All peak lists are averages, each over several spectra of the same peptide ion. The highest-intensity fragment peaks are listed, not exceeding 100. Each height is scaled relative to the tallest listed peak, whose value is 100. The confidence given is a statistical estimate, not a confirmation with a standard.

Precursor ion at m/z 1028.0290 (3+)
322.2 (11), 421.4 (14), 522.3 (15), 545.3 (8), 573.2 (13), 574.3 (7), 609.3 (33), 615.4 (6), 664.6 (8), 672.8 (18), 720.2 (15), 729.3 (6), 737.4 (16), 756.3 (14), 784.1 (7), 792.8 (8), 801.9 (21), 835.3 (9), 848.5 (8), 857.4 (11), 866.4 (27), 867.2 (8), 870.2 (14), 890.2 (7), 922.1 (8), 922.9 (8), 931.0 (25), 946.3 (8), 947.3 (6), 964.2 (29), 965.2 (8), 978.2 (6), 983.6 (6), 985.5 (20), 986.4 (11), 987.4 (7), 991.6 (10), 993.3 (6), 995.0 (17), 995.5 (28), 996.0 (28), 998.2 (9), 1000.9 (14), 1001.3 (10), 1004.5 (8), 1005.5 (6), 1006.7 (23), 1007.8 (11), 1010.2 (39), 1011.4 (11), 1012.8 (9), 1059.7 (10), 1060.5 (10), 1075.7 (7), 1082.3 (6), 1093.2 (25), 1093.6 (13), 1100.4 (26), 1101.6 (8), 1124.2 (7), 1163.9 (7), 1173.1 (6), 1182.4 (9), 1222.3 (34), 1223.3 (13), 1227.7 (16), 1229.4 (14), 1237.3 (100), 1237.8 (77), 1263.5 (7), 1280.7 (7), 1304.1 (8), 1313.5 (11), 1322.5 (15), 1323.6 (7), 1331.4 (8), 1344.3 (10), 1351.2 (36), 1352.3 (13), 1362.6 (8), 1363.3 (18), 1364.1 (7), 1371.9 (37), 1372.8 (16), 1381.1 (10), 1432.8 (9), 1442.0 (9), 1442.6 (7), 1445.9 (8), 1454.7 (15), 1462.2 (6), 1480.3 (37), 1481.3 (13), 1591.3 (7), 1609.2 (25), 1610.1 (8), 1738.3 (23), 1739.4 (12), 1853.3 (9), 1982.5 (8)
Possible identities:
#1 AQM[Oxidation]EDEDEEEEEEEDEDDNM[Oxidation]STVM[Oxidation]R 99%
Modifications: oxidation on M3, oxidation on M20 and oxidation on M24
Share of listed intensity explained: 62%
Cleavages seen: 21 of 24
Protein: ATP-binding cassette sub-family C member 9 (Abcc9, Q63563)
Position in protein: 944-968
Protein's organism: Rattus norvegicus
Matched peaks:
| m/z | ion |
|---|---|
| 1237.3 | b(20)++ |
| 1371.9 | b(23)-H2O++ |
| 1480.3 | b(12) |
| 1351.2 | b(11) |
| 1222.3 | b(10) |
| 609.3 | y(5) |
| 964.2 | b(8) |
| 995.5 | y(16)++ |
| 866.4 | y(14)++ |
| 1100.4 | y(9) |
| 931.0 | y(15)++ |
| 1093.2 | b(9) |
| 1738.3 | b(14) |
| 801.9 | y(13)++ |
| 985.5 | y(8) |
| 672.8 | y(11)++ |
| 737.4 | y(12)++ |
| 720.2 | b(6) |
| 1454.7 | b(24)++ |
| 1322.5 | b(22)-H2O++ |
| 522.3 | y(4) |
| 870.2 | y(7) |
| 756.3 | y(6) |
| 1229.4 | y(10) |
| 573.2 | b(5)-H2O |
| 1352.3 | b(11) M+1 |
| 1223.3 | b(10) M+1 |
| 1481.3 | b(12) M+1 |
| 1739.4 | b(14) M+1 |
| 986.4 | y(8) M+1 |
| 322.2 | y(2) |
| 857.4 | y(14)-H2O++ |
| 1344.3 | y(11) |
| 1059.7 | y(17)++ |
| 1381.1 | b(23)++ |
| 991.6 | b(16)++ |
| 1853.3 | b(15) |
| 1182.4 | y(19)++ |
| 835.3 | b(7) |
| 1442.0 | y(23)++ |
| 946.3 | b(8)-H2O |
| 965.2 | b(8) M+1 |
| 1331.4 | b(22)++ |
| 1101.6 | y(9) M+1 |
| 1982.5 | b(16) |
| 792.8 | y(13)-H2O++ |
| 1304.1 | y(21)++ |
| 1163.9 | b(19)++ |
| 1124.2 | y(18)++ |
| 1280.7 | b(21)++ |
| 1591.3 | b(13)-H2O |
| 574.3 | b(5)-H2O M+1 |
| 615.4 | y(10)++ |
| 947.3 | b(8)-H2O M+1 |
| 1082.3 | y(9)-H2O |

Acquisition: Material from Rattus norvegicus was analysed. Fragmentation by CID. Fragments were measured at unit resolution, so match them within 0.5 m/z.